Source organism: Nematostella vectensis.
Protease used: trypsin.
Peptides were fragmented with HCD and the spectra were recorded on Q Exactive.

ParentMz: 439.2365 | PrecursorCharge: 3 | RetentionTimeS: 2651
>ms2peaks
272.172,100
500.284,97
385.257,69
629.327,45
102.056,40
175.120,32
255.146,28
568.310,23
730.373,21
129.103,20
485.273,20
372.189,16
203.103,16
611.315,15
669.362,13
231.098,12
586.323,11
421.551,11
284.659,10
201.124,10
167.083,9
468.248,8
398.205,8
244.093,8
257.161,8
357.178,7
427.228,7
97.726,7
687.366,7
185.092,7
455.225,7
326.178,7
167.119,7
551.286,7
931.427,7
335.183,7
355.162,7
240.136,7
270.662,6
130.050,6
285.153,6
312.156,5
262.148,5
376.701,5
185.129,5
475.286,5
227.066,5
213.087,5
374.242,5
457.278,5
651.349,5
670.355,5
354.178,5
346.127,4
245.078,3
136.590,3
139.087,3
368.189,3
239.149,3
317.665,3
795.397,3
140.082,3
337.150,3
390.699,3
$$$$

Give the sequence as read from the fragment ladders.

From precursor m/z 439.2365 and charge 3+, the neutral mass comes to 1314.688 Da.

y ions in order from the C-terminus, measured from water plus a proton (19.018):
y1 175.120: +156.102 = R
y2 272.172: +97.052 = P
y3 385.257: +113.085 = L/I
y4 500.284: +115.027 = D
y5 629.327: +129.043 = E
y6 730.373: +101.046 = T
From the last y ion to the intact peptide (MH+): 585.32 = an unassigned stretch

b series (read from the N-terminus; start 1.007, a proton):
b2 257.161: +256.154 = a gap, perhaps K + Q
b3 372.189: +115.028 = D
b4 485.273: +113.084 = L/I
b5 586.323: +101.050 = T
b6 687.366: +101.043 = T

Sequence with mass gaps: <gap 256.154>DLTTEDLPR. Any L could be I.

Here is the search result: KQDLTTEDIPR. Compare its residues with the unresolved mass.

Gap 256.154 -> KQ (256.154)
Total: 1314.678 Da calculated, 1314.688 Da from the precursor.

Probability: 99%
Assignments:
175.12	y1
272.17	y2
136.59	y2(2+)
385.26	y3
500.28	y4
629.33	y5
730.37	y6
257.16	b2
372.19	b3
485.27	b4
586.32	b5
687.37	b6
255.15	y2-17
611.32	y5-18
357.18	y6-17(2+)
239.15	b2-18
240.14	b2-17
354.18	b3-18
355.16	b3-17
468.25	b4-17
568.31	b5-18
284.66	b5-18(2+)
285.15	b5-17(2+)
669.36	b6-18
335.18	b6-18(2+)
457.28	a4
185.09	internal-TT-18
203.10	internal-TT
213.09	internal-TE-18
227.07	internal-ED-18
231.10	internal-TE
244.09	internal-QD
245.08	internal-ED
346.13	internal-TED
102.06	imm(E)